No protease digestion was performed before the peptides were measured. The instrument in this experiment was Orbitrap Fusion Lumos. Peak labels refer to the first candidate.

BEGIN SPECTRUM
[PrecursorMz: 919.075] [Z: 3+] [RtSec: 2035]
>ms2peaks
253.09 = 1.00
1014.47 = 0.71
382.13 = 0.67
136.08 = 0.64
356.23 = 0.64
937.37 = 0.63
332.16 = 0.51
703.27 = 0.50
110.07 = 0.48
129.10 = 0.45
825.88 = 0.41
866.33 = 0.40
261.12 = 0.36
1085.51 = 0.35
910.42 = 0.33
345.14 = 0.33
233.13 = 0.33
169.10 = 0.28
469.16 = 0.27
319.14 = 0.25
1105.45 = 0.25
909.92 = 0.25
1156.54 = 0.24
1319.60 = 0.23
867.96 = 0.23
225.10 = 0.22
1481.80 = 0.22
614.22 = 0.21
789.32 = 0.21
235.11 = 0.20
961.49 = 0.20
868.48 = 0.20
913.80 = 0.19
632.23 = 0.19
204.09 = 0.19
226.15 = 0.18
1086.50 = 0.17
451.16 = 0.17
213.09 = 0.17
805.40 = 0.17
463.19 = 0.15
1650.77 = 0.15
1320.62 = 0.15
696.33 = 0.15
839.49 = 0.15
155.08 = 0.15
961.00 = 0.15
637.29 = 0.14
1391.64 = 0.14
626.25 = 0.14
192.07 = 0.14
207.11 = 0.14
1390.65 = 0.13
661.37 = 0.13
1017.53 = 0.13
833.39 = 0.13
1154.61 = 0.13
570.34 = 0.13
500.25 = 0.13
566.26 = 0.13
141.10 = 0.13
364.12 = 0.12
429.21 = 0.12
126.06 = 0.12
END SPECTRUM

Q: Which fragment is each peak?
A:
- 319.14: y2
- 463.19: y4
- 626.25: y5
- 789.32: y6
- 1014.47: y8
- 1085.51: y9
- 1156.54: y10
- 1319.60: y11
- 1390.65: y12
- 1650.77: y14
- 825.88: y14²⁺
- 909.92: y16²⁺
- 1320.62: y23²⁺
- 253.09: b2
- 382.13: b3
- 469.16: b4
- 632.23: b5
- 703.27: b6
- 866.33: b7
- 937.37: b8
- 1105.45: b10
- 364.12: b3-H2O
- 451.16: b4-H2O
- 614.22: b5-H2O
- 225.10: a2
- 141.10: internal-AP-CO
- 169.10: internal-AP
- 207.11: internal-YA-CO
- 226.15: internal-PK
- 233.13: internal-PY-CO
- 235.11: internal-YA
- 261.12: internal-PY
- 332.16: internal-YAP
- 429.21: internal-PAPY
- 500.25: internal-PAPYA
- 566.26: internal-PYAYA
- 637.29: internal-PYAYAA
- 110.07: imm H
- 136.08: imm Y
- 910.42: y16²⁺ 13C

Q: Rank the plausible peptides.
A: DHESYAYAPAPYAYAAPKYYGSHY (very strong)

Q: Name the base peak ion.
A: m/z 253.09 is labelled b2, which refers to the first 2 residues (DH), charge 1+.

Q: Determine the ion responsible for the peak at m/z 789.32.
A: m/z: 789.32 | Ion: y6 | Description: the last 6 residues (YYGSHY), charge 1+